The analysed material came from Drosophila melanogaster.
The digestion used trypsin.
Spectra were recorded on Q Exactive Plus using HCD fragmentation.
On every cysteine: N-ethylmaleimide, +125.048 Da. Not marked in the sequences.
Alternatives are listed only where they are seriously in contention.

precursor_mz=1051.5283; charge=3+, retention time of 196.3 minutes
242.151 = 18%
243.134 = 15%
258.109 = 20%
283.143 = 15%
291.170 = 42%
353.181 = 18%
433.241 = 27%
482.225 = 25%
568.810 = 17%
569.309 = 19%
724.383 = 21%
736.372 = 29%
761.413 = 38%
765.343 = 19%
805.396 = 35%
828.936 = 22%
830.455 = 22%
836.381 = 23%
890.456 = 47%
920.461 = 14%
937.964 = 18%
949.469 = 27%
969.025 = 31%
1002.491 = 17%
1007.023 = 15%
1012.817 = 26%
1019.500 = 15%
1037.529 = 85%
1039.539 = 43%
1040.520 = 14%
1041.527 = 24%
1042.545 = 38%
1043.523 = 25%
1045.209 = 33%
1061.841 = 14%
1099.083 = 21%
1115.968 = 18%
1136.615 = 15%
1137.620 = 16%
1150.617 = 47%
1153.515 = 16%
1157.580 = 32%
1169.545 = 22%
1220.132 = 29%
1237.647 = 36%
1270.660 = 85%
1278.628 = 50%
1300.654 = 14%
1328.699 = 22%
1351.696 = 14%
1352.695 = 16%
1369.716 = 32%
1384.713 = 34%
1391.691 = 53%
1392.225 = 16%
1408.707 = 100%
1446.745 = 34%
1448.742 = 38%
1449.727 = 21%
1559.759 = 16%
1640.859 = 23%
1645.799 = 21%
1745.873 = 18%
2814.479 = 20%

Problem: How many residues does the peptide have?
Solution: It has 29 residues.

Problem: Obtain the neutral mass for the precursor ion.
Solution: 3151.563 Da, the result of (m/z minus 1.00728) times 3.

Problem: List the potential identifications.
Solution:
1. ISELNTIRDDINSSSVGNSLFENTLNTAK: 98%

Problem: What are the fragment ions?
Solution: internal EL 243.134, y4 433.241, b13^2+ 736.372, y7 761.413, y8 890.456, b18-H2O^2+ 949.469, y9-H2O 1019.500, y9 1037.529, b9 1042.545, y10 1150.617, b10 1157.580, y11 1237.647, b11 1270.660, y12 1351.696, y12 13C 1352.695, b12 1384.713, y13-NH3 1391.691, y13 1408.707, b15 1645.799

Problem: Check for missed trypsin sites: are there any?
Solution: 1 found, after R8.

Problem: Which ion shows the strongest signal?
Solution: m/z 1408.707: y13, the last 13 residues (GNSLFENTLNTAK), charge 1+.

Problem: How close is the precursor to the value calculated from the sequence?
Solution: Calculated m/z 1051.5284 implies an error of -0.1 ppm.

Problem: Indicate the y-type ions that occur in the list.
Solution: y4, y7, y8, y9, y10, y11, y12 and y13.